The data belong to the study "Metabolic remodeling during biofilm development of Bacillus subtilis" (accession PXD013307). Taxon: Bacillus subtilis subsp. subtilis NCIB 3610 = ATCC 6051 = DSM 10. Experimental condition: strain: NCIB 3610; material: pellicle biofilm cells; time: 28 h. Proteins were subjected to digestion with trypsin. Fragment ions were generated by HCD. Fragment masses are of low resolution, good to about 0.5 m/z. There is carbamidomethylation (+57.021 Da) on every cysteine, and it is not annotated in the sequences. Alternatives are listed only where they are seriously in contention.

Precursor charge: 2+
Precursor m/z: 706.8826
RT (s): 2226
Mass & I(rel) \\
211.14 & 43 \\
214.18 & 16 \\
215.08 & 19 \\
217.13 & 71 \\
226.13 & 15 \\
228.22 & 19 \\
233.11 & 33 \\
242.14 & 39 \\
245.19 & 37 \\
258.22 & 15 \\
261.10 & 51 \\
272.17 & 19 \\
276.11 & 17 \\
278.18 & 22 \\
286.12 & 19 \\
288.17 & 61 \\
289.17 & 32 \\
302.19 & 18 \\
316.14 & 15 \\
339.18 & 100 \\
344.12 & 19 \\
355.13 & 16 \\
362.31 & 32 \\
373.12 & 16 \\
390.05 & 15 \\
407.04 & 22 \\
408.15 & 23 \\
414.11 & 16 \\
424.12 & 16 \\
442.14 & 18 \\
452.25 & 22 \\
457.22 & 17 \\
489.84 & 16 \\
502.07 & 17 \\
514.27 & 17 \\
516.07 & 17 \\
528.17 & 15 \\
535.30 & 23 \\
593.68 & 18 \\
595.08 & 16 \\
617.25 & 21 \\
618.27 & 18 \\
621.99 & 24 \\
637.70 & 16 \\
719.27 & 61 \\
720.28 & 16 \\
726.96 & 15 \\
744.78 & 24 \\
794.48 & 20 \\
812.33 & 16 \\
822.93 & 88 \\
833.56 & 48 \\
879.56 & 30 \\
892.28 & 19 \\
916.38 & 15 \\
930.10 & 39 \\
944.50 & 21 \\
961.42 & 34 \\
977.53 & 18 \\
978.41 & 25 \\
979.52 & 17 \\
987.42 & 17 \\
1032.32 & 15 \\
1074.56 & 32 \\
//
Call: PLQIQNPSSGIMK (confidence 99%)
Elemental formula: C61H105N17O19S
Calculated monoisotopic mass: 1411.7493 Da
Intensity explained: 28%
Backbone bonds with an ion: 7 of 12
Order taken from the database: P1-L2, P7-S8, S9-I11, M12-K13
Labelled peaks:
278.18: y2
535.30: y5
719.27: y7
833.56: y8
961.42: y9
1074.56: y10
211.14: b2
339.18: b3
452.25: b4
261.10: y2-NH3
373.12: y3-H2O
720.28: y7 M+1